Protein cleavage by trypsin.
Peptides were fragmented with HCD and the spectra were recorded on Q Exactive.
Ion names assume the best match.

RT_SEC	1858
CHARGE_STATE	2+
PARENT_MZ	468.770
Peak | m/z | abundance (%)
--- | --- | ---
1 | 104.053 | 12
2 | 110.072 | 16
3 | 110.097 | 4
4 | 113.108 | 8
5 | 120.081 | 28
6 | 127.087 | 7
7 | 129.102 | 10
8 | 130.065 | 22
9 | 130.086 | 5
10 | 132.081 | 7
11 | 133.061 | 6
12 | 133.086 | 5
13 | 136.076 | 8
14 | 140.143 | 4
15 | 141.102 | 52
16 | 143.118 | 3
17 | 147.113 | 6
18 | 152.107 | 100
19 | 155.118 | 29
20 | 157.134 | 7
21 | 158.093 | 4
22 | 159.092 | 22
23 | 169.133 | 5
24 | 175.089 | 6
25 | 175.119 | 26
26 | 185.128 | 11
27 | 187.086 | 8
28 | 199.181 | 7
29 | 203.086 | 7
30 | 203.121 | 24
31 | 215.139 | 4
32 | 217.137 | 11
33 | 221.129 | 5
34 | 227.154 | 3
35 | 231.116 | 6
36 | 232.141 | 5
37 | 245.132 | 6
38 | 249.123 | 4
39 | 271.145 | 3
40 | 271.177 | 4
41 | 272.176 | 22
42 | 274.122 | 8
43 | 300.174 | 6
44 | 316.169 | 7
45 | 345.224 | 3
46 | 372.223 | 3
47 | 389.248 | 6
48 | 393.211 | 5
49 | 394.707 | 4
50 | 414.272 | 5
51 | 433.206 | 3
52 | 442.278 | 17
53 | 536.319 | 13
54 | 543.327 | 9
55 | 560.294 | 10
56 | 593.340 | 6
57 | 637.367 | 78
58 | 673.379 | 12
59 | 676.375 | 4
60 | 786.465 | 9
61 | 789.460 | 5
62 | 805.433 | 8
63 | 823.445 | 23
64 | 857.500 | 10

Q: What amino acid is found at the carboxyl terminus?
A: Arginine [R].

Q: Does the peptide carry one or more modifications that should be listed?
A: None to report.

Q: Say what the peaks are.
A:
175.119  y1
389.248  y3
536.319  y4
637.367  y5
823.445  y6
300.174  b2
158.093  y1-NH3
271.177  y2-NH3
372.223  y3-NH3
805.433  y6-H2O
272.176  a2
120.081  Imm-F
159.092  Imm-W

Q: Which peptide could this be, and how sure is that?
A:
1. IWTFTLR [0.99]

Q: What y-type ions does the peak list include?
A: y1, y3, y4, y5 and y6.